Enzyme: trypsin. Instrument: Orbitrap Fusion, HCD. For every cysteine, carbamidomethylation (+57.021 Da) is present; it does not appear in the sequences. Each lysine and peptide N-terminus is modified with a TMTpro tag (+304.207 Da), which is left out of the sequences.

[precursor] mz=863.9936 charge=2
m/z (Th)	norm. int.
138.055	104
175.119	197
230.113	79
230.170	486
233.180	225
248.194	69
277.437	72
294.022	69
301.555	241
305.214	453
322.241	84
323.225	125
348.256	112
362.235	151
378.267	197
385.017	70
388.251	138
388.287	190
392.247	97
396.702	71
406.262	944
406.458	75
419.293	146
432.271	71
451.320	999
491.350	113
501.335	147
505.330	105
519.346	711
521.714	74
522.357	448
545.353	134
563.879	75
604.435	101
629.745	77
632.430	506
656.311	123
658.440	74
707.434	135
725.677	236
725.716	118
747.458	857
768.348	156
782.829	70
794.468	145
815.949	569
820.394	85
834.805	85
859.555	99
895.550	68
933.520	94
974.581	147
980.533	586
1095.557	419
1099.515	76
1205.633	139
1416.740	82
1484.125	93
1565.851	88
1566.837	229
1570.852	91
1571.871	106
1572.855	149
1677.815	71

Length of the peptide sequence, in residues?
It contains 10 residues.

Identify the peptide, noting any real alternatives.
TILDEGDEVK
Confidence: 95%

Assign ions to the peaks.
451.320 [y(1)+], 1095.557 [y(7)+], 406.262 [b(1)+], 519.346 [b(2)+], 632.430 [b(3)+], 747.458 [b(4)+], 933.520 [b(6)+], 501.335 [b(2)-H2O+], 378.267 [a(1)+], 491.350 [a(2)+], 604.435 [a(3)+], 305.214 [intact tag]

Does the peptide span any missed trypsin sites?
Missed sites: 0.